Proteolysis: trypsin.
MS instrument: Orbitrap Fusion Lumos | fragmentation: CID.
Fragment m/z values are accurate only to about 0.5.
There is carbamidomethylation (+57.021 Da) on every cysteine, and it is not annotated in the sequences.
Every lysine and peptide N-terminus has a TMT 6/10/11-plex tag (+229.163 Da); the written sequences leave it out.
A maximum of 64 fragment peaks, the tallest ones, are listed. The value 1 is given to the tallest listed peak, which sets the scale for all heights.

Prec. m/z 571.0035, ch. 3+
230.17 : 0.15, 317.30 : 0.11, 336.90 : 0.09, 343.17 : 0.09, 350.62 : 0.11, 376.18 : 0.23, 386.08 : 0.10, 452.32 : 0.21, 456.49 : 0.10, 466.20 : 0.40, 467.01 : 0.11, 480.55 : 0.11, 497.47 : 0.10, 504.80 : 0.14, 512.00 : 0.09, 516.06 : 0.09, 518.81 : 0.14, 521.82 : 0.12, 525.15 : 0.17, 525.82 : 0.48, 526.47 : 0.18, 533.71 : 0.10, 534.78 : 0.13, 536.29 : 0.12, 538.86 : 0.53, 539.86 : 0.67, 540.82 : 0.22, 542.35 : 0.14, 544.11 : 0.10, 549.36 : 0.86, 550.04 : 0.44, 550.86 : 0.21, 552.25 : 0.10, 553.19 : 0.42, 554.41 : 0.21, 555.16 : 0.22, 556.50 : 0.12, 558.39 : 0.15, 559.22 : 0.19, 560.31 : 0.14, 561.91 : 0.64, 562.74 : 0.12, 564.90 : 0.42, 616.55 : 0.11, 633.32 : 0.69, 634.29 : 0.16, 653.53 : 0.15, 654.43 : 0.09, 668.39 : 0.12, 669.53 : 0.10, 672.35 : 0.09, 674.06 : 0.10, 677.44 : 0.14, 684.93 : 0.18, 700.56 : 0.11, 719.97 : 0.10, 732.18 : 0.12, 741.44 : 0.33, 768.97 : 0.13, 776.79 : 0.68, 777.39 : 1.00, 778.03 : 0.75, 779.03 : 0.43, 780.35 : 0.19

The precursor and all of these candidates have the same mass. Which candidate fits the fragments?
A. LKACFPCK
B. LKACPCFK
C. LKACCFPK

A - LKACFPCK. Matched b and y ions: 13 for A, 9 for B and 9 for C.

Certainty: 0.99
Assignments: b1 at 343.17 | y1 at 376.18 | b4++ at 466.20 | y2 at 536.29 | b5++ at 539.86 | precursor-H2O+++ at 564.90 | y3 at 633.32 | y3 isotope at 634.29 | b7++ at 668.39 | y7++ at 684.93 | b2 at 700.56 | y4 at 780.35